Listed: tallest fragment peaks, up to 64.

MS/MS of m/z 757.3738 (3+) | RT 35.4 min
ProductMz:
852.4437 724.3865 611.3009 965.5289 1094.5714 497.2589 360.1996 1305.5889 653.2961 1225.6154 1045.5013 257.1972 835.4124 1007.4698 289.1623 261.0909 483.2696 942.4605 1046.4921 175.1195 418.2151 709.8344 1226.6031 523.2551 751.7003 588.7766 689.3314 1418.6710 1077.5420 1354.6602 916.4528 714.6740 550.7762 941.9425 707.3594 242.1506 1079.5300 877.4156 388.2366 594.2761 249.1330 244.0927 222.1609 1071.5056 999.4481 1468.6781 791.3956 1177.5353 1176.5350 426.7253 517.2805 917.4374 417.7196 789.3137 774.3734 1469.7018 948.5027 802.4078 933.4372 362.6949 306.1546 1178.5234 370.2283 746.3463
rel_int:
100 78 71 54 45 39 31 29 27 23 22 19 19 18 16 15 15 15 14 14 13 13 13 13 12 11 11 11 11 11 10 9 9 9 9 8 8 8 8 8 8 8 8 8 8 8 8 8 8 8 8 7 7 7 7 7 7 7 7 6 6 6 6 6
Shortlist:
1. KKMEGDLNEMEIQLNHANR (0.99)
Elemental formula: C93H156N30O32S2 | Observed mass: 2269.100 Da
Labelled peaks: y1 = 175.12; internal IQ = 242.15; internal NE = 244.09; y4++ = 249.13; b2 = 257.20; internal ME = 261.09; y2 = 289.16; y5++ = 306.15; y3 = 360.20; y6++ = 362.69; b3-H2O = 370.23; b3 = 388.24; y7-NH3++ = 418.22; y7++ = 426.73; y8++ = 483.27; y4 = 497.26; b4 = 517.28; b9++ = 523.26; b10++ = 588.78; y5-NH3 = 594.28; y5 = 611.30; b11++ = 653.30; b6 = 689.33; y6-NH3 = 707.36; b12++ = 709.83; y18+++ = 714.67; y6 = 724.39; precursor-NH3+++ = 751.70; y13++ = 791.40; b7 = 802.41; y7-NH3 = 835.41; y7 = 852.44; y15++ = 877.42; b8 = 916.45; y16-NH3++ = 933.44; y16++ = 941.94; y8-NH3 = 948.50; y8 = 965.53; y17++ = 1007.47; b9 = 1045.50; y18++ = 1071.51; y9-NH3 = 1077.54; y9 = 1094.57; b10 = 1176.54; b10 isotope = 1177.54; y10 = 1225.62; b11 = 1305.59; y11 = 1354.66; b12 = 1418.67

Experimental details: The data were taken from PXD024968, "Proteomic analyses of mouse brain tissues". The sample was prepared from Mus musculus. Digestion of the proteins employed trypsin. Instrument: Q Exactive HF; fragmentation: HCD.